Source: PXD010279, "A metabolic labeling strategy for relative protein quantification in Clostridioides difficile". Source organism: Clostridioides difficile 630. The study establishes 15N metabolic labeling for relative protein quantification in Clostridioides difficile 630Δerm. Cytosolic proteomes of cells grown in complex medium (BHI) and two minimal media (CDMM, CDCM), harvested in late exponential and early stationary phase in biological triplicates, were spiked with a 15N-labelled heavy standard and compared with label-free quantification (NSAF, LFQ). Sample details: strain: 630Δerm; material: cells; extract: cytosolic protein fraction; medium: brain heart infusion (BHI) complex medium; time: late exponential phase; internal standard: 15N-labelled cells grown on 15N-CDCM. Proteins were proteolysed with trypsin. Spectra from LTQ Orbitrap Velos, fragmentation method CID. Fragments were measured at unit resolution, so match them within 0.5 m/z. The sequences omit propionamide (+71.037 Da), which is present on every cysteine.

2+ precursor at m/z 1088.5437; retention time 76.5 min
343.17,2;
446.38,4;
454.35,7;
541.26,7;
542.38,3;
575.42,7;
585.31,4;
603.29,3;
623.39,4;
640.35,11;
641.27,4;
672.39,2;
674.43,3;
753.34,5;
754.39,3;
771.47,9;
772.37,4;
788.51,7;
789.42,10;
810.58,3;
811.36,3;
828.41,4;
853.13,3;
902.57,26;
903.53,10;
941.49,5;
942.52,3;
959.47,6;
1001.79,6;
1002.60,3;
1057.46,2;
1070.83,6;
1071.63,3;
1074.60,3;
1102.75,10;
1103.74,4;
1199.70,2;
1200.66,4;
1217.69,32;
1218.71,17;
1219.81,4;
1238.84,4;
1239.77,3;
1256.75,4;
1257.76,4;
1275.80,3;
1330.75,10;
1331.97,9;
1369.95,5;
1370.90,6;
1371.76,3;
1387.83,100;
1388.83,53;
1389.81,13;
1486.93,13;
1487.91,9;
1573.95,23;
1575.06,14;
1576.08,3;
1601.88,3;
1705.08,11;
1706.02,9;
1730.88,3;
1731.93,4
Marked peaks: 446.38 (y4), 674.43 (y6), 788.51 (y7), 902.57 (y8), 1001.79 (y9), 1102.75 (y10), 1217.69 (y11), 1330.75 (y12), 1387.83 (y13), 1486.93 (y14), 1573.95 (y15), 1705.08 (y16), 853.13 (y16 2+), 603.29 (b5), 789.42 (b7), 959.47 (b9), 1074.60 (b10), 1601.88 (b15), 1730.88 (b16), 1199.70 (y11-H2O), 1200.66 (y11-NH3), 1369.95 (y13-H2O), 454.35 (b4-H2O), 585.31 (b5-H2O), 672.39 (b6-H2O), 828.41 (b8-H2O), 941.49 (b9-H2O), 1057.46 (b10-NH3), 1256.75 (b12-H2O), 1257.76 (b12-NH3), 771.47 (y7-NH3 or b7-H2O), 903.53 (y8 isotope), 1002.60 (y9 isotope), 1103.74 (y10 isotope), 1218.71 (y11 isotope), 1388.83 (y13 isotope), 1487.91 (y14 isotope), 1575.06 (y15 isotope), 1706.02 (y16 isotope), 1731.93 (b16 isotope)
Candidates:
* ENEVMSVGLDTVNNVESLVK [99%]
Elemental formula: C91H154N24O35S | Monoisotopic mass: 2175.0729 Da | Error: -0.0 ppm | Matched intensity: 80% | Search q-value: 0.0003 | Residues the ladder does not order: E1-V4, S17-K20